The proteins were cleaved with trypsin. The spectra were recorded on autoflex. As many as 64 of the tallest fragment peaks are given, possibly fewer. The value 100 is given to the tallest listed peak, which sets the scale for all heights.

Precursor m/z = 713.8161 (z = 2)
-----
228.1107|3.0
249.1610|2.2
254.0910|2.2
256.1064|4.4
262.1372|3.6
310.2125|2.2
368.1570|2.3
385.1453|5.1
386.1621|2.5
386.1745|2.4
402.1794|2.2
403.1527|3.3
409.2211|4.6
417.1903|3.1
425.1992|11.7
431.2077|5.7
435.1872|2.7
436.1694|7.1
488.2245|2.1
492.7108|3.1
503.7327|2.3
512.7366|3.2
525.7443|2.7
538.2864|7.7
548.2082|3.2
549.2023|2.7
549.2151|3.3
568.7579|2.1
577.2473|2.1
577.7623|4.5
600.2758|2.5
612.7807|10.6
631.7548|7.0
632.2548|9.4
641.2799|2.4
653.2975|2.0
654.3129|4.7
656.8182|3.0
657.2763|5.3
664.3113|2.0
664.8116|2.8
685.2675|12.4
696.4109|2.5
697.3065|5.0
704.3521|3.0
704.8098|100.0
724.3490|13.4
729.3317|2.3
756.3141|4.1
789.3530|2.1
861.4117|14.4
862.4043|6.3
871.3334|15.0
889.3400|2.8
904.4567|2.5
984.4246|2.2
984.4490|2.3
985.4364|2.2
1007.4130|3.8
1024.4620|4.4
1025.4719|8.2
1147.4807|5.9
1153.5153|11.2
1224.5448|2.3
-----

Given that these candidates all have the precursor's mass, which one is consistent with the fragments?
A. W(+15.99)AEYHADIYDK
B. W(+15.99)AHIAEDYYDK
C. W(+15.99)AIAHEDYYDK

A (W(+15.99)AEYHADIYDK). Matched fragment ions of the b and y series: 12 for A, 6 for B and 6 for C.

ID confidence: 90%
Peak assignments: y2 262.1372 | y3 425.1992 | y4 538.2864 | y6 724.3490 | y7 861.4117 | y7++ 431.2077 | y8 1024.4620 | y8++ 512.7366 | y9 1153.5153 | y10 1224.5448 | y10++ 612.7807 | b7 889.3400 | y8-H2O++ 503.7327 | y9-NH3++ 568.7579 | b2-H2O 256.1064 | b3-H2O 385.1453 | b4-H2O 548.2082 | b5-H2O 685.2675 | b6-H2O 756.3141 | b7-H2O 871.3334 | b7-H2O++ 436.1694 | b8-H2O 984.4246 | b8-H2O++ 492.7108 | b9-H2O 1147.4807 | b10-H2O++ 631.7548 | precursor-H2O++ 704.8098 | b10-H2O++ isotope 632.2548 | b8-H2O isotope 985.4364